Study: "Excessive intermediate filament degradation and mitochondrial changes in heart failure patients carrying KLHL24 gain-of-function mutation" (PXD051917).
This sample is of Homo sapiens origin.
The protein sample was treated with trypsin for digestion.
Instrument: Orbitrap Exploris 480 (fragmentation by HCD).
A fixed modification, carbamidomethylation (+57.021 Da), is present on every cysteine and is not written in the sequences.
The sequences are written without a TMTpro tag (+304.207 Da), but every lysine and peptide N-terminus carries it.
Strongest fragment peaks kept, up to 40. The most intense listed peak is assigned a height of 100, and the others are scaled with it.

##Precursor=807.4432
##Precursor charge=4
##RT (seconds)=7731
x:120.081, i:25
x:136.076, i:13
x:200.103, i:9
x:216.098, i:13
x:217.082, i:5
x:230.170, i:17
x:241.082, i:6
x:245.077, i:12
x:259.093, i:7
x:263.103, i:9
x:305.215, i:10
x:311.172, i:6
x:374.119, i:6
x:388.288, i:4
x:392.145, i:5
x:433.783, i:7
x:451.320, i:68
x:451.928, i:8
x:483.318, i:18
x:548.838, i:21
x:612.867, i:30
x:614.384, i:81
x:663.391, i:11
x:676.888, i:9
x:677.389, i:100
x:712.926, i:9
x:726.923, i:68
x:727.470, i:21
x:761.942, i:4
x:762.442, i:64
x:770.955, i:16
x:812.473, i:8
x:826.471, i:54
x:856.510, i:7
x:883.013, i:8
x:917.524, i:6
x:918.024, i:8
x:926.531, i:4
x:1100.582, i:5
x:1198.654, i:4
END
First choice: KEVMQEVAQLSQFDEELYK (prob. 99%)
Molecular formula: C126[13C]21H235N27[15N]6O44S; Precursor error: +0.7 ppm; Matched intensity: 88%; Bonds covered: 15 of 18; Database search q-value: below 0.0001; Protein's organism: Homo sapiens
Peaks accounted for:
- 451.320: y1 +K
- 614.384: y2 +Y
- 727.470: y3 +L
- 856.510: y4 +E
- 1100.582: y6 +DE
- 433.783: b2++ +KE
- 483.318: b3++ +V
- 548.838: b4++ +M
- 612.867: b5++ +Q
- 677.389: b6++ +E
- 726.923: b7++ +V
- 762.442: b8++ +A
- 826.471: b9++ +Q
- 883.013: b10++ +L
- 926.531: b11++ +S
- 917.524: b11-H2O++
- 918.024: b11-NH3++
- 200.103: internal-AQ
- 216.098: internal-SQ
- 217.082: internal-DE-CO
- 241.082: internal-EE-H2O
- 245.077: internal-DE
- 259.093: internal-EE
- 263.103: internal-FD
- 374.119: internal-DEE
- 392.145: internal-FDE
- 120.081: imm. F
- 136.076: imm. Y
- 305.215: cleaved tag